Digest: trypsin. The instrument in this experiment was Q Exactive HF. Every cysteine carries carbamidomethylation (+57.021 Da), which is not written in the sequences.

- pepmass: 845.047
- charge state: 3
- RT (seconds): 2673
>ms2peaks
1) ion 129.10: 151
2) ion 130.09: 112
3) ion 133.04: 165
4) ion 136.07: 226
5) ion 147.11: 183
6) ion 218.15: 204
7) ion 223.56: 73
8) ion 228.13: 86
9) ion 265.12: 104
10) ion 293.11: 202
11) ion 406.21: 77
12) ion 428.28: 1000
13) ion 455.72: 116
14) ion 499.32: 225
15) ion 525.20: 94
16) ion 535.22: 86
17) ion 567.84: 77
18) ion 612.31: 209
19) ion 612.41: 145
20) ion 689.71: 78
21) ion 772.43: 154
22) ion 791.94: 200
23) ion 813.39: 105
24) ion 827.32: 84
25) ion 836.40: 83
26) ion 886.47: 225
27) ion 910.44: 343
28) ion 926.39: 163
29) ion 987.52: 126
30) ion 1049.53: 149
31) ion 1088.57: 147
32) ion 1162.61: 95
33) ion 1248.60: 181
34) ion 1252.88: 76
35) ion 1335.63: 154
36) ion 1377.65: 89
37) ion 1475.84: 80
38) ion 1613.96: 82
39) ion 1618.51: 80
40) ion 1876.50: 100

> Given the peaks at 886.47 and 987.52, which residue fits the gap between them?
The spacing of 101.05 matches threonine (T), whose residue mass is 101.05.

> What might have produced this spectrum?
YESSM(+15.99)NVVSNASCTTNCLAPIAK, secure, 99%

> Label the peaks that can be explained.
y(1)-H2O (129.10) | y(1)-NH3 (130.09) | imm(C(cam)) (133.04) | imm(Y) (136.07) | y(1) (147.11) | y(2) (218.15) | a(2) (265.12) | b(2) (293.11) | y(4) (428.28) | y(5) (499.32) | y(6) (612.41) | y(7) (772.43) | b(7) (827.32) | y(8) (886.47) | b(8) (926.39) | y(9) (987.52) | y(10) (1088.57) | y(11) (1248.60) | y(12) (1335.63)

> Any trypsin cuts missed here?
No, none.

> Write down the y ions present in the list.
y1, y2, y4, y5, y6, y7, y8, y9, y10, y11 and y12.